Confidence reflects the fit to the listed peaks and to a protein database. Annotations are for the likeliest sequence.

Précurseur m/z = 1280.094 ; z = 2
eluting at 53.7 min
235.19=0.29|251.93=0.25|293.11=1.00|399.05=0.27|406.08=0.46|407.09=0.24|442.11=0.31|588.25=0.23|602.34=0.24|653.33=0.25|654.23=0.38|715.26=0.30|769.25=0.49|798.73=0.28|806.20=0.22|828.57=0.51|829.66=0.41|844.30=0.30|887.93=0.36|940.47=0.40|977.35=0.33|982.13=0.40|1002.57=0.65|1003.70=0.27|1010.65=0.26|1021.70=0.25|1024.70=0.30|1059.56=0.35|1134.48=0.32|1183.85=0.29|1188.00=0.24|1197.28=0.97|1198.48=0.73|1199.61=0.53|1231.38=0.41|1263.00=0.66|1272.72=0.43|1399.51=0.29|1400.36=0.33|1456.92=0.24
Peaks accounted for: [(654.23, "y6"), (769.25, "y7 +D"), (1197.28, "y11"), (1134.48, "y21^2"), (293.11, "b2 +YE"), (406.08, "b3 +I")]
Top hit: YEIINQNGCLVDGKQDDSSSAFR [probable]
Formula: C107H167N31O40S; Monoisotopic mass: 2558.1707 Da; Share of listed intensity explained: 23%; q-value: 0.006; Protein: Zona pellucida sperm-binding protein 3 (XELAEV_18019354mg, A0A974HUC6); Location: 258-280; Measured neutral mass: 2558.173 Da; Order taken from the database: Y1-E2, I4-D12, G13-D16, S18-R23

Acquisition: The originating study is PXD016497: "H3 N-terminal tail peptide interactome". Sample: Xenopus laevis. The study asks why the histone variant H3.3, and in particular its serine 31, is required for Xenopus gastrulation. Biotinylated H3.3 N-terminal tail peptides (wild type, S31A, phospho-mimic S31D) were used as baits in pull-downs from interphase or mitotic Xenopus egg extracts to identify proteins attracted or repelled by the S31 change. Proteins were subjected to digestion with trypsin. Spectra from Orbitrap Fusion, fragmentation method HCD. Fragment masses are of low resolution, good to about 0.5 m/z.